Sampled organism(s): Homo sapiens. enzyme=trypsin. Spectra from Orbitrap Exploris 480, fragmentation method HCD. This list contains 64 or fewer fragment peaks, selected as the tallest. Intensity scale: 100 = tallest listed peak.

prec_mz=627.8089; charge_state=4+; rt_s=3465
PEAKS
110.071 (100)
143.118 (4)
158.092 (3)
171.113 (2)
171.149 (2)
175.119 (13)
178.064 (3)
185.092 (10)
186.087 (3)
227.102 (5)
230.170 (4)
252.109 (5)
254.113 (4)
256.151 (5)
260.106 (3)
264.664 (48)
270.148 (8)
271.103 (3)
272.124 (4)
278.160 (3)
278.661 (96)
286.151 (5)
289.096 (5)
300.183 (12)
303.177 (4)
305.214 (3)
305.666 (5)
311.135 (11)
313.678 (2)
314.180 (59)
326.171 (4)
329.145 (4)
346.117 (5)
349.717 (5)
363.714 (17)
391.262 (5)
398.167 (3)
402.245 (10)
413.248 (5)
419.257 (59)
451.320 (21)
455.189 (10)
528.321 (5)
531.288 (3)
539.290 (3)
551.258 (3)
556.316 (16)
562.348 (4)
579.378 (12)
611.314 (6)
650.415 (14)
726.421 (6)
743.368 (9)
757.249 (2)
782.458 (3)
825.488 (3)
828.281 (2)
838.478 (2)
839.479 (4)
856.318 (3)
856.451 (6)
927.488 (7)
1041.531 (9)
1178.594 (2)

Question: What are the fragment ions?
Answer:
175.119  y1
303.177  y2
402.245  y3
531.288  y4
743.368  y6
856.451  y7
927.488  y8
1041.531  y9
1178.594  y10
419.257  b1
556.316  b2
278.661  b2 2+
314.180  b3 2+
726.421  b4
363.714  b4 2+
825.488  b5
413.248  b5 2+
158.092  y1-NH3
286.151  y2-NH3
611.314  y5-NH3
539.290  b2-NH3
270.148  b2-NH3 2+
305.666  b3-NH3 2+
391.262  a1
528.321  a2
143.118  AV-CO internal
171.113  AV internal
186.087  QG internal
227.102  PE internal
252.109  HN internal
260.106  VC(cam) internal
289.096  C(cam)Q internal
326.171  IDP internal
346.117  C(cam)QG internal
110.071  imm. H
305.214  whole tag

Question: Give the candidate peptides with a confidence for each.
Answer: (tmtpro)-NHAVVC(cam)QGC(cam)HNAIDPEVQR - 99%

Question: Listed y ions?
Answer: y1, y2, y3, y4, y6, y7, y8, y9 and y10.

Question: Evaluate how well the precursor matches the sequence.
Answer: The theoretical value, m/z 627.8093, yields a relative error of -0.7 ppm.

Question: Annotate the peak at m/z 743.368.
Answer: The peak at m/z 743.368 belongs to y6, i.e. the last 6 residues (DPEVQR), charge 1+.

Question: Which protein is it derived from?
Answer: Testin (TES, Q9UGI8), residues 356 to 374.